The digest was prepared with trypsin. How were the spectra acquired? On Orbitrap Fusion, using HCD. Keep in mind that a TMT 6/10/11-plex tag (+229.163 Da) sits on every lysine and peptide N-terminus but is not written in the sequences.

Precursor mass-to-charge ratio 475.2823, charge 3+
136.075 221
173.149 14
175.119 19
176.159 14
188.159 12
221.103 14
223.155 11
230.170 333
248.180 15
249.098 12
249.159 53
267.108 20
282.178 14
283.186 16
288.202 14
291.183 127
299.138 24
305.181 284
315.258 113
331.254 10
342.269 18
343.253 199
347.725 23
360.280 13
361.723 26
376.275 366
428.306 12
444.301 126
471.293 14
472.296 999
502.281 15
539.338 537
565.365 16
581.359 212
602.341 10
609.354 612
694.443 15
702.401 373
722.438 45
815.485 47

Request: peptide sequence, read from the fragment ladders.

With a charge of 3+, the precursor at m/z 475.2823 amounts to 1422.825 Da as a neutral molecule.

y series | from C-terminus | start H2O + H+ (19.018):
y1 376.275: +357.257 = K(+229.16)
y2 539.338: +163.063 = Y
y3 702.401: +163.063 = Y
y4 815.485: +113.084 = L/I
Delta mass, final y ion to intact peptide (MH+): 608.35 = unidentified residues

In the b series, reading runs from the N-terminus and begins at a proton (1.007):
b1 343.253: +342.246 = L/I with the terminal +229.16
b2 472.296: +129.043 = E
b3 609.354: +137.058 = H
b4 722.438: +113.084 = L/I
From: last b ion; to: whole peptide (MH+ - H2O); difference: 683.38 = unidentified residues

Calculated mass 1422.828 Da; matched peptide IEHLYYK. Telling L from I takes more than these masses.

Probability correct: 99%
Ions assigned:
136.075 → immonium Y
230.170 → cleaved tag
249.098 → int(EH-H2O)
267.108 → int(EH)
305.181 → b3++
315.258 → a1
343.253 → b1
361.723 → b4++
376.275 → y1
444.301 → a2
472.296 → b2
539.338 → y2
581.359 → a3
609.354 → b3
694.443 → a4
702.401 → y3
722.438 → b4
815.485 → y4